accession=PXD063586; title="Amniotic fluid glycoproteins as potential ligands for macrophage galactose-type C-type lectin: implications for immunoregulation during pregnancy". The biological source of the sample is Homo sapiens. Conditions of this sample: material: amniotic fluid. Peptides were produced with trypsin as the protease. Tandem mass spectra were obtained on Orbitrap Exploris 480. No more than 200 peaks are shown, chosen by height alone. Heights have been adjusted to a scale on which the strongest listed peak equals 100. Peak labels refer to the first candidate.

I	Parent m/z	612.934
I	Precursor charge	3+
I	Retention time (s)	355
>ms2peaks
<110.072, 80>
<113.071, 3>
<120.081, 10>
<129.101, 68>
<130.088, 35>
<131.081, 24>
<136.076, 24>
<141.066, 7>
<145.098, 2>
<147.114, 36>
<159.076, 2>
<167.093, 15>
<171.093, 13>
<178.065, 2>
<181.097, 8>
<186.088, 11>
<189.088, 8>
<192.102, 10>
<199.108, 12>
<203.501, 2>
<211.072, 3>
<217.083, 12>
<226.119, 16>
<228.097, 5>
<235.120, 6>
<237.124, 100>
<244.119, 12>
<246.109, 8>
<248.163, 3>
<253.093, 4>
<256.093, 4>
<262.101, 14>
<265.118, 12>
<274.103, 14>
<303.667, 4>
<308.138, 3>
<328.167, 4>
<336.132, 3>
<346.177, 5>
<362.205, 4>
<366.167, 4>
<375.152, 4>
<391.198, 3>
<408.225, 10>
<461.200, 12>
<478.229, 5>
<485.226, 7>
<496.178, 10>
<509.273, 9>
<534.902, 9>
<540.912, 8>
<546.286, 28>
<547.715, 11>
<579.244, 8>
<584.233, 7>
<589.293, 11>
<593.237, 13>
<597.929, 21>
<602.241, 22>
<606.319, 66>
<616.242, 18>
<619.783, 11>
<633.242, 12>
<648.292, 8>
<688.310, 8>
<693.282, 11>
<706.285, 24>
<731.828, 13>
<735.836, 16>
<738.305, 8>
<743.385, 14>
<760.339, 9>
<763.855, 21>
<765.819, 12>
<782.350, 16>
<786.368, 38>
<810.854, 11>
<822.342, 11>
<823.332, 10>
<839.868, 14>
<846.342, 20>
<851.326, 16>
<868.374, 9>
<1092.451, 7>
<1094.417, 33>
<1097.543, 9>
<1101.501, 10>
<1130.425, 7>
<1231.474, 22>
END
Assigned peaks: 147.114 y1 +K, 131.081 y2^2 +N, 408.225 y3 +F, 509.273 y4 +T, 606.319 y5 +P, 303.667 y5^2, 743.385 y6 +H, 1101.501 y9 +DQD, 619.783 y10^2 +H, 688.310 y11^2 +H, 731.828 y12^2 +S, 782.350 y13^2 +T, 839.868 y14^2 +D, 159.076 b1 +[+57.0215]-T, 274.103 b2 +D, 375.152 b3 +T, 851.326 b7, 1094.417 b9 +QD, 547.715 b9^2, 1231.474 b10 +H, 616.242 b10^2, 129.101 y1-18, 130.088 y1-17, 391.198 y3-17, 589.293 y5-17, 485.226 y8-17^2, 256.093 b2-18, 706.285 b12-18^2, 246.109 a2, 823.332 a7, 181.097 PT-18 internal, 189.088 TS internal, 199.108 PT internal, 217.083 DT internal, 235.120 HP internal, 253.093 HD internal, 328.167 PTF-18 internal, 346.177 PTF internal, 496.178 HDQD internal, 110.072 H immonium, 120.081 F immonium
Call: [+57.0215]-TDTSHHDQDHPTFNK (85%)
Modifications: carbamidomethylation on the N-terminus | Elemental formula: C76H109N25O29 | Theoretical neutral mass: 1835.7823 Da | Explained intensity: 53% | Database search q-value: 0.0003 | Species: Homo sapiens